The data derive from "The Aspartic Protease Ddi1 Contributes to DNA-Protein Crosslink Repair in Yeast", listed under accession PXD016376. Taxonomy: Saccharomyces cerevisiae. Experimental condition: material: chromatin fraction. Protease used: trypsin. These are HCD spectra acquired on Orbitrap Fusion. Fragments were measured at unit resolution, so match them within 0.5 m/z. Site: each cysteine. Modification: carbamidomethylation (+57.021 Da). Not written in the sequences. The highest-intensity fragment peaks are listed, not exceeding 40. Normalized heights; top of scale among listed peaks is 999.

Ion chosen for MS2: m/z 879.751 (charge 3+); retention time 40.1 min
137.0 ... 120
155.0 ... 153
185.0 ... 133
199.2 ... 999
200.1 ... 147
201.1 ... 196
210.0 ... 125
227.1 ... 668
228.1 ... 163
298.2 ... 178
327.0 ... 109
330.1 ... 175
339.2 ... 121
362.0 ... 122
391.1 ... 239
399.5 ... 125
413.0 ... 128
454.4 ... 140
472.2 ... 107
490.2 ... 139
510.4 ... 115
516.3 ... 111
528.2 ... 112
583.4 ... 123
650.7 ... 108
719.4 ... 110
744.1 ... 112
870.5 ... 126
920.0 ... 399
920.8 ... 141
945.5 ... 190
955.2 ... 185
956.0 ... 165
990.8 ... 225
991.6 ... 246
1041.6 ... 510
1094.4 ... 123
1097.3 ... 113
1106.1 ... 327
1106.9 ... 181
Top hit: ILAEETAAYENNEDEPEK[+8.0142]EDALK[+8.0142]
Posterior probability: 99%
Other candidates: none
Modifications: a heavy SILAC label on K18 and a heavy SILAC label on K23 | Elemental formula: C99[13C]12H173N23[15N]4O46 | Share of listed intensity explained: 53% | Backbone bonds with an ion: 12 of 22 | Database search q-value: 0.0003 | Taxon: Saccharomyces cerevisiae | Observed mass: 2636.231 Da | Order taken from the database: Y9-E15, P16-E17, A21-L22
Labelled peaks: 199.2 is a2 | 227.1 is b2 | 1041.6 is y18^2+ | 920.0 is y15^2+ | 1106.1 is y19^2+ | 990.8 is y17^2+ | 945.5 is y8 | 298.2 is b3 | 155.0 is y1 | 454.4 is y4 | 583.4 is y5 | 339.2 is y3 | 137.0 is y1-H2O | 719.4 is y6